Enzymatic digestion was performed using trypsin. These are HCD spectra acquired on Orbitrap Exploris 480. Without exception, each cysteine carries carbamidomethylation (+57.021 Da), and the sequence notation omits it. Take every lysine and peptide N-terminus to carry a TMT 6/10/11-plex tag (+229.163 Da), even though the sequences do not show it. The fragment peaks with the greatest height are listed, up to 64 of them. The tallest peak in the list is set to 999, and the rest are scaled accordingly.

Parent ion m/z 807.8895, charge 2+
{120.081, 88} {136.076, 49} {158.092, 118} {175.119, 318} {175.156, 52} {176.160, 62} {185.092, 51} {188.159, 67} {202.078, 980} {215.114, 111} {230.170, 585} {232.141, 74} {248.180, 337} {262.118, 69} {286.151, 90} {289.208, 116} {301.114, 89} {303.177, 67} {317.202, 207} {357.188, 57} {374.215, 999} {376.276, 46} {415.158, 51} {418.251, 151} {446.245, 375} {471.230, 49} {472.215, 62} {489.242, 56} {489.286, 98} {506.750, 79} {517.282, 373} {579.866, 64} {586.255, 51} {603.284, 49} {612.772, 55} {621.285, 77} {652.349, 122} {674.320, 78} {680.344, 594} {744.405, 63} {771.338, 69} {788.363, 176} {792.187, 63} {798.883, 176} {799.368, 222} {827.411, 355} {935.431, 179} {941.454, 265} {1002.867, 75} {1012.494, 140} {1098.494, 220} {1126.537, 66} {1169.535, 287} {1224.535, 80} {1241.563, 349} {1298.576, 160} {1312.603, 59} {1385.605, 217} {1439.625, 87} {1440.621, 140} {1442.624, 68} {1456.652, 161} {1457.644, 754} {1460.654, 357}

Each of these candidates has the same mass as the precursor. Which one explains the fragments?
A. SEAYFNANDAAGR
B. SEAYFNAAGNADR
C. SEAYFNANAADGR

A.

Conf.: very strong
Fragment assignments:
y4 374.215
b4 680.344
cleaved tag 230.170
b2 446.245
b3 517.282
b5 827.411
b9 1241.563
y1 175.119
y11 1169.535
b6 941.454
prec-NH3++ 799.368
y10 1098.494
b1 317.202
y9 935.431
prec-H2O++ 798.883
y8 788.363
y12 1298.576
a2 418.251
b7 1012.494
a4 652.349
y1-NH3 158.092
a1 289.208
y2-NH3 215.114
a3 489.286
y3-NH3 286.151
int AND 301.114
imm. F 120.081
b9-NH3 1224.535
y7 674.320
y2 232.141
int FN 262.118
y8-NH3 771.338
y3 303.177
b8 1126.537
y5-NH3 472.215
b10 1312.603
y4-NH3 357.188
y5 489.242
y6-NH3 586.255
int NAND 415.158
y6 603.284
imm. Y 136.076
y5-H2O 471.230